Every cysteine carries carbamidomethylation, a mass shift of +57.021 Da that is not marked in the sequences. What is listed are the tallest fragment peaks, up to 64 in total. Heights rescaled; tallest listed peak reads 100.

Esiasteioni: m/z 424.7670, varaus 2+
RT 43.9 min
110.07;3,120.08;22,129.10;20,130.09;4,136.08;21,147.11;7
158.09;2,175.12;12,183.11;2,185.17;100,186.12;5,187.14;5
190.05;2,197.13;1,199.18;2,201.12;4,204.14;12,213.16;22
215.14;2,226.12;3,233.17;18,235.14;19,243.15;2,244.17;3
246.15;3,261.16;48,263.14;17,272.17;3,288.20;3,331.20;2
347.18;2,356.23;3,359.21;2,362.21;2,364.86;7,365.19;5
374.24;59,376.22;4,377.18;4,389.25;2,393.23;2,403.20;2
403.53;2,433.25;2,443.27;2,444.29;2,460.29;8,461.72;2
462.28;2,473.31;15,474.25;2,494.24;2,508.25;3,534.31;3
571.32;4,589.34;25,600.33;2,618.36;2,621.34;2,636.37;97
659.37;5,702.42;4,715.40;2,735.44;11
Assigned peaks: {"147.11": "y1 +K", "204.14": "y2 +G", "261.16": "y3 +G", "374.24": "y4 +I", "473.31": "y5 +V", "636.37": "y6 +Y", "735.44": "y7 +V", "213.16": "b2 +LV", "376.22": "b3 +Y", "702.42": "b7", "129.10": "y1-18", "130.09": "y1-17", "186.12": "y2-18", "243.15": "y3-18", "356.23": "y4-18", "185.17": "a2", "235.14": "internal-VY-28", "263.14": "internal-VY", "362.21": "internal-VYV", "433.25": "internal-YVIG", "136.08": "imm. Y"}
Potential peptides:
  LVYVIGGK | 0.99
Precursor mass error: +3.2 ppm; Protein match: Kelch-like protein 40 (KLHL40, Q2TBA0); Species: Homo sapiens; Precursor neutral mass: 847.519 Da

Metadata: The sample was prepared from Homo sapiens. Fragmented by HCD.